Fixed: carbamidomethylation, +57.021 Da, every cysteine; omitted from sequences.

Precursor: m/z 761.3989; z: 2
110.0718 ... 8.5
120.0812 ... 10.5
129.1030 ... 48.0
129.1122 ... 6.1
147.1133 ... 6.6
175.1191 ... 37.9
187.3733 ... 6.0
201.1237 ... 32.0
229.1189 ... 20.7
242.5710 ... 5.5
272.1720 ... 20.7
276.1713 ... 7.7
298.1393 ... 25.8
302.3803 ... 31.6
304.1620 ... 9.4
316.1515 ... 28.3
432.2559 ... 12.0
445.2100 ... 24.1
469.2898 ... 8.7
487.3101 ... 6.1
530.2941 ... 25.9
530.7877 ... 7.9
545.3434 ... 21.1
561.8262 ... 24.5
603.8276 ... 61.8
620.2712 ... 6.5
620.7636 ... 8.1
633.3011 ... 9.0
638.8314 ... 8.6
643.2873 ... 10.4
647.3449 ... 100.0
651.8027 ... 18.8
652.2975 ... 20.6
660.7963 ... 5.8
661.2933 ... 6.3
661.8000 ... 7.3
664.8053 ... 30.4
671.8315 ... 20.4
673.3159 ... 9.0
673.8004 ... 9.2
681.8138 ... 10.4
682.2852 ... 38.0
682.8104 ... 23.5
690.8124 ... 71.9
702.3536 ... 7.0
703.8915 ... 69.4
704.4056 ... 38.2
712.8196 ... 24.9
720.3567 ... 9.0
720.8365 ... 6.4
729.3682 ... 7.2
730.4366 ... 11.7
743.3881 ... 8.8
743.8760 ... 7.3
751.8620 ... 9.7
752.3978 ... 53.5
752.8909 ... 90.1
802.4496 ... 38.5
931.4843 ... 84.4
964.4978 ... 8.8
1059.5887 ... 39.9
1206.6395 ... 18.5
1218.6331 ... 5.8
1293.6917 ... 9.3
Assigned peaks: 175.1191 [y1 +R] | 304.1620 [y2 +E] | 432.2559 [y3 +K] | 545.3434 [y4 +L] | 802.4496 [y6 +QE] | 931.4843 [y7 +E] | 1059.5887 [y8 +K] | 530.2941 [y8++] | 1206.6395 [y9 +F] | 603.8276 [y9++] | 1293.6917 [y10 +S] | 647.3449 [y10++] | 703.8915 [y11++ +L] | 229.1189 [b2 +DL] | 316.1515 [b3 +S] | 720.3567 [b6 +FKE] | 1218.6331 [b10] | 638.8314 [y10-NH3++] | 298.1393 [b3-H2O] | 445.2100 [b4-H2O] | 702.3536 [b6-H2O] | 201.1237 [a2] | 752.3978 [precursor-H2O++] | 752.8909 [precursor-NH3++] | 276.1713 [FK internal] | 120.0812 [imm. F] | 129.1122 [imm. R]
Interpretation: DLSFKEQELKER
Confidence in the match: 99%
Chemical formula: C66H108N18O23; Theoretical neutral mass: 1520.7835 Da; Precursor error: -0.1 ppm; Intensity explained: 59%; Backbone bonds with an ion: 10 of 11; Taxon: Homo sapiens; Observed mass: 1520.783 Da

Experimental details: The analysed material came from Homo sapiens. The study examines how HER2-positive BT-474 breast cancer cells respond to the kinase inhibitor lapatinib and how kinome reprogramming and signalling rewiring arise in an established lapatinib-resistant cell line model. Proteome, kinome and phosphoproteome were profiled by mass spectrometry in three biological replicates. Recorded for this sample: material: cultured breast cancer cells. Protease used: trypsin. The fragmentation method was HCD.